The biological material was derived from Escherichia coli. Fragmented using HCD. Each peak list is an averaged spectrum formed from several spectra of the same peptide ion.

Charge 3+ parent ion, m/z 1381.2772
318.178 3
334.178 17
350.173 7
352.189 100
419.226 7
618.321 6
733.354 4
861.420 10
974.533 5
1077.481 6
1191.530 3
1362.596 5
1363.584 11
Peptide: LGFKGETQIN[+0.9840]SDLTGYGQWEYN[+0.9840]FQGN[+0.9840]NSEGADAQTGNK - 25% / LGFKGETQIN[+0.9840]SDLTGYGQWEYN[+0.9840]FQGNN[+0.9840]SEGADAQTGNK - 20% / LGFKGETQINSDLTGYGQWEYN[+0.9840]FQGN[+0.9840]N[+0.9840]SEGADAQTGNK - 5% / LGFKGETQIN[+0.9840]SDLTGYGQWEYNFQGN[+0.9840]N[+0.9840]SEGADAQTGNK - 5%
The fragments leave the site open.
Ions assigned (best match):
1363.584  y14
419.226  y4
1077.481  y11
618.321  y6
974.533  b9
733.354  y7
1191.530  y12
318.178  b3